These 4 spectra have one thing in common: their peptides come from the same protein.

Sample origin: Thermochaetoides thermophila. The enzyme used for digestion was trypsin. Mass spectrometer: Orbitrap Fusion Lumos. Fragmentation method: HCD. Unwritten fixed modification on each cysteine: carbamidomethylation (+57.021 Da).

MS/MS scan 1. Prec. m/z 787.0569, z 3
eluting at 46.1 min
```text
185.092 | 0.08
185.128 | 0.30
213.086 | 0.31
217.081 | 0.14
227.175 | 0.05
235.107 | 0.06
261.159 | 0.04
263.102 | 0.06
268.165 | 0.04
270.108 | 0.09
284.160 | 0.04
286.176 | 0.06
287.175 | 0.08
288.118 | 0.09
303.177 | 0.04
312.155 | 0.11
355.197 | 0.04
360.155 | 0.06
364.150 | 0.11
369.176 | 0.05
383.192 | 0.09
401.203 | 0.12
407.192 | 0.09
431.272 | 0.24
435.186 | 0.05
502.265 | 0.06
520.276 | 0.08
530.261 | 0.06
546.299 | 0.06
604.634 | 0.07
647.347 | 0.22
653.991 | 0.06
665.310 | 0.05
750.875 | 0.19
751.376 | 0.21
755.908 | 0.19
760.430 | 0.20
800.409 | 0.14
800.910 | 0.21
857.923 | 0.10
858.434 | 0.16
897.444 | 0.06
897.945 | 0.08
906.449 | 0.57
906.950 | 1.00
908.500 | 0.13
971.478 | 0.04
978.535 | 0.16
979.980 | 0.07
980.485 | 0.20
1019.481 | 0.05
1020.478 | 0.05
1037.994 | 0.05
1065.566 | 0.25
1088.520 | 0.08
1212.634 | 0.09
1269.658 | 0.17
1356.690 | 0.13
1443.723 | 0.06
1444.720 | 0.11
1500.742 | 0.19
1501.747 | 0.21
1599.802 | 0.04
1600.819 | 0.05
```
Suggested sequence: LATDFPDVGSSGFSAFLTDKQR
P(correct): 0.99
Close rivals: -
Labelled peaks: [(185.09, "internal PD-CO"), (185.13, "b2"), (213.09, "internal PD"), (217.08, "internal TD"), (235.11, "internal FS"), (261.16, "internal FL"), (263.10, "internal DF"), (268.17, "b3-H2O"), (270.11, "internal ATD-H2O"), (286.18, "b3"), (288.12, "internal ATD"), (303.18, "y2"), (312.16, "internal PDV"), (360.16, "internal DFP"), (364.15, "internal TDF"), (369.18, "internal PDVG"), (383.19, "b4-H2O"), (401.20, "b4"), (431.27, "y3"), (435.19, "internal ATDF"), (530.26, "b5-H2O"), (546.30, "y4"), (647.35, "y5"), (750.88, "y14^2"), (751.38, "y14^2 13C"), (760.43, "y6"), (800.41, "y15^2"), (800.91, "y15^2 13C"), (857.92, "y16^2"), (897.44, "y17-H2O^2"), (897.95, "y17-H2O^2 13C"), (906.45, "y17^2"), (906.95, "y17^2 13C"), (971.48, "y18-NH3^2"), (978.54, "y8"), (979.98, "y18^2"), (1020.48, "b20-NH3^2"), (1065.57, "y9"), (1212.63, "y10"), (1269.66, "y11"), (1356.69, "y12"), (1443.72, "y13"), (1500.74, "y14"), (1501.75, "y14 13C"), (1599.80, "y15")]

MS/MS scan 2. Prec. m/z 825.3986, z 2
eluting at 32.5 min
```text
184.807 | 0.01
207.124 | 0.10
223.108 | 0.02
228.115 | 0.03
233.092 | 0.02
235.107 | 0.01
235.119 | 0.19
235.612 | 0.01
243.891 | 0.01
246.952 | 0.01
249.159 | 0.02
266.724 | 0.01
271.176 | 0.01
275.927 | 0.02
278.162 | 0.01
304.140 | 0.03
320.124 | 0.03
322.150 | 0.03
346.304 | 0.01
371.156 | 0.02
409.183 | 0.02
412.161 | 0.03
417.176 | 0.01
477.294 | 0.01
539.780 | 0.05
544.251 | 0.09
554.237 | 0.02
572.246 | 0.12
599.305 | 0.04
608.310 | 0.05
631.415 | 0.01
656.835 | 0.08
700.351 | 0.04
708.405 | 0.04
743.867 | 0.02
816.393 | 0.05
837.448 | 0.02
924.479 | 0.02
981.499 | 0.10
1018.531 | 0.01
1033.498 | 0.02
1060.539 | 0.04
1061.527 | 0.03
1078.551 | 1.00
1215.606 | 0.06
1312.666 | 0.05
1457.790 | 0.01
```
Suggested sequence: YSSPHPGSESVSFLR
P(correct): 0.99
Close rivals: -
Labelled peaks: [(207.12, "internal PH-CO"), (223.11, "a2"), (233.09, "b2-H2O"), (235.11, "internal SF"), (235.12, "internal PH"), (271.18, "y2-NH3"), (304.14, "internal SPH-H2O"), (320.12, "b3-H2O"), (322.15, "internal SPH"), (371.16, "internal PGSE"), (409.18, "internal SSPH"), (417.18, "b4-H2O"), (539.78, "y10^2"), (544.25, "a5"), (554.24, "b5-H2O"), (572.25, "b5"), (599.31, "y11-H2O^2"), (608.31, "y11^2"), (656.84, "y12^2"), (700.35, "y13^2"), (708.41, "y6"), (743.87, "y14^2"), (816.39, "precursor-H2O^2"), (837.45, "y7"), (924.48, "y8"), (981.50, "y9"), (1060.54, "y10-H2O"), (1061.53, "y10-NH3"), (1078.55, "y10"), (1215.61, "y11"), (1312.67, "y12")]

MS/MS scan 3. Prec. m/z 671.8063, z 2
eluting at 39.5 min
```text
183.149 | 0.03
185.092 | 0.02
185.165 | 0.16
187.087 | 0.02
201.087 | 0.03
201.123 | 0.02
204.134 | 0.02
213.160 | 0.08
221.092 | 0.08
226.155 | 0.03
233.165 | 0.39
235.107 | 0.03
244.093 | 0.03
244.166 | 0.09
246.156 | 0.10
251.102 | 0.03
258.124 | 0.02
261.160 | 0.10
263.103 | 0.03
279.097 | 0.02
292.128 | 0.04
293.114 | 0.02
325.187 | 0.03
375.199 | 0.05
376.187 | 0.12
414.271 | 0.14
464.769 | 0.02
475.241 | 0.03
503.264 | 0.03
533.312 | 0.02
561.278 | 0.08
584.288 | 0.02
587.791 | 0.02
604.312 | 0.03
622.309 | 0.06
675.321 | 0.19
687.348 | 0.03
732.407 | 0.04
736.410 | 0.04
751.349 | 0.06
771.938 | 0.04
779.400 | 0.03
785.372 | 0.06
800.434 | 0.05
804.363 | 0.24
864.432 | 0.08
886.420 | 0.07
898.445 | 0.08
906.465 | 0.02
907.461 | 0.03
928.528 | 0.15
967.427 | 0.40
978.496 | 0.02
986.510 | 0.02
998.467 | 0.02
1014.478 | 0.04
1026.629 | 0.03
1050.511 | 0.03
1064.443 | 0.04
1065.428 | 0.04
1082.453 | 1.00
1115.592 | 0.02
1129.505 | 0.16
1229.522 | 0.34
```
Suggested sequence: IFDYENWEAR
P(correct): 0.99
Close rivals: -
Labelled peaks: [(201.09, "internal EA"), (233.17, "a2"), (235.11, "internal FD-CO"), (244.09, "internal EN"), (246.16, "y2"), (251.10, "internal DY-CO"), (261.16, "b2"), (263.10, "internal FD"), (279.10, "internal DY"), (293.11, "internal YE"), (375.20, "y3"), (376.19, "b3"), (561.28, "y4"), (675.32, "y5"), (804.36, "y6"), (967.43, "y7"), (1064.44, "y8-H2O"), (1065.43, "y8-NH3"), (1082.45, "y8"), (1229.52, "y9")]

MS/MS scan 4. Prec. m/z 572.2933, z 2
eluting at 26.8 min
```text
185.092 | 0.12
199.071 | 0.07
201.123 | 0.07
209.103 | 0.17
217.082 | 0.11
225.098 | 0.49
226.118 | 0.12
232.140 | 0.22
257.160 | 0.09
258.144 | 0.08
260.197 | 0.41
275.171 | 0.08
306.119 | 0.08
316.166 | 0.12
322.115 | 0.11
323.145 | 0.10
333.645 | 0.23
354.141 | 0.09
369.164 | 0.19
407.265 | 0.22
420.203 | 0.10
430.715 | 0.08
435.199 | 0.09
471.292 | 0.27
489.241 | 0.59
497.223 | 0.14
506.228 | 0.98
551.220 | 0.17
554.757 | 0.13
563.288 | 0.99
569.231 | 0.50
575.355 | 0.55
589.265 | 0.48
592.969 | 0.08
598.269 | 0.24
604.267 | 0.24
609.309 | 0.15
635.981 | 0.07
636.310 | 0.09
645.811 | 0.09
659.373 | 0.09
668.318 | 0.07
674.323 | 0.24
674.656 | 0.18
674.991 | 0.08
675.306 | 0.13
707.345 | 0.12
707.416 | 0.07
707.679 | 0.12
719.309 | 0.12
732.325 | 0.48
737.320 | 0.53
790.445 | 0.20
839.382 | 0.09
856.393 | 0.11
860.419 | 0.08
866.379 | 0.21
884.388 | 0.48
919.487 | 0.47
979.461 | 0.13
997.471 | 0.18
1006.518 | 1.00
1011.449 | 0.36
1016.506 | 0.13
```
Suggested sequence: HSESQPAFLK
P(correct): 0.99
Close rivals: -
Labelled peaks: [(199.07, "internal SE-H2O"), (217.08, "internal SE"), (225.10, "b2"), (226.12, "internal QP"), (260.20, "y2"), (316.17, "internal PAF"), (333.65, "b6^2"), (354.14, "b3"), (369.16, "b7^2"), (407.27, "y3"), (551.22, "b5-H2O"), (563.29, "precursor-H2O^2"), (569.23, "b5"), (575.36, "y5"), (719.31, "b7-H2O"), (737.32, "b7"), (790.45, "y7"), (856.39, "a8"), (866.38, "b8-H2O"), (884.39, "b8"), (919.49, "y8"), (979.46, "b9-H2O"), (997.47, "b9"), (1006.52, "y9")]

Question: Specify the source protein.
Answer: DUF676 domain-containing protein (CTHT_0042740, G0SAL8, Chaetomium thermophilum).

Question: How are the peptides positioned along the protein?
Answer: YSSPHPGSESVSFLR (407-421), LATDFPDVGSSGFSAFLTDKQR (536-557), IFDYENWEAR (613-622), HSESQPAFLK (628-637).

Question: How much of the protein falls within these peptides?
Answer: The covered part amounts to 57 of 1242 residues (5%).